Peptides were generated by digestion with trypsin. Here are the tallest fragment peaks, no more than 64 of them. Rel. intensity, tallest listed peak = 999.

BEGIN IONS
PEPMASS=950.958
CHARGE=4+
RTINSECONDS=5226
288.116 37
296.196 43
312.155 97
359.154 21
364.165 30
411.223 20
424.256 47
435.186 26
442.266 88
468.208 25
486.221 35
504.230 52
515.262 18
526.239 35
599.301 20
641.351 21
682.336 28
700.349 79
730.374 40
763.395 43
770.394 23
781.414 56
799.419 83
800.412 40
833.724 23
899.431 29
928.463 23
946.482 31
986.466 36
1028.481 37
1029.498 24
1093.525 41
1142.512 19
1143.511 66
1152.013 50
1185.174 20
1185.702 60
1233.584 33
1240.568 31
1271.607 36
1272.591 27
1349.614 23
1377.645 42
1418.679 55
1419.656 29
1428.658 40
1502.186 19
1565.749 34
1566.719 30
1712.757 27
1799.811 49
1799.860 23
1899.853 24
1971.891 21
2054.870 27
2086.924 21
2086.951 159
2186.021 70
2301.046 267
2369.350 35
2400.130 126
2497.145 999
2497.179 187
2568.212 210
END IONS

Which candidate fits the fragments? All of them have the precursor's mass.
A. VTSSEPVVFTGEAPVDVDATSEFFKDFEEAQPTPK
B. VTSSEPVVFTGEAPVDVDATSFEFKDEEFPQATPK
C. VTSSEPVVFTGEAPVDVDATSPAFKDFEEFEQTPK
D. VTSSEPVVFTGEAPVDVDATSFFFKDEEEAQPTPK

The answer is VTSSEPVVFTGEAPVDVDATSFFFKDEEEAQPTPK, option D.

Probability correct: 99%
Annotated peaks:
m/z 288.116: int(TGE)
m/z 296.196: int(PVV)
m/z 312.155: int(PVD)
m/z 359.154: int(TGEA)
m/z 411.223: int(PVDV)
m/z 424.256: y4-H2O
m/z 435.186: int(FTGE)
m/z 442.266: y4
m/z 486.221: b5-H2O
m/z 504.230: b5
m/z 641.351: y6
m/z 682.336: b7-H2O
m/z 700.349: b7
m/z 770.394: y7
m/z 781.414: b8-H2O
m/z 799.419: b8
m/z 899.431: y8
m/z 928.463: b9-H2O
m/z 946.482: b9
m/z 986.466: y17^2
m/z 1028.481: y9
m/z 1093.525: y19^2
m/z 1142.512: y20-NH3^2
m/z 1143.511: y10
m/z 1233.584: b12
m/z 1240.568: y22-NH3^2
m/z 1271.607: y11
m/z 1377.645: y25^2
m/z 1418.679: y12
m/z 1419.656: y26-NH3^2
m/z 1565.749: y13
m/z 1799.860: y15
m/z 2086.951: y18
m/z 2186.021: y19
m/z 2301.046: y20
m/z 2400.130: y21
m/z 2497.179: y22
m/z 2568.212: y23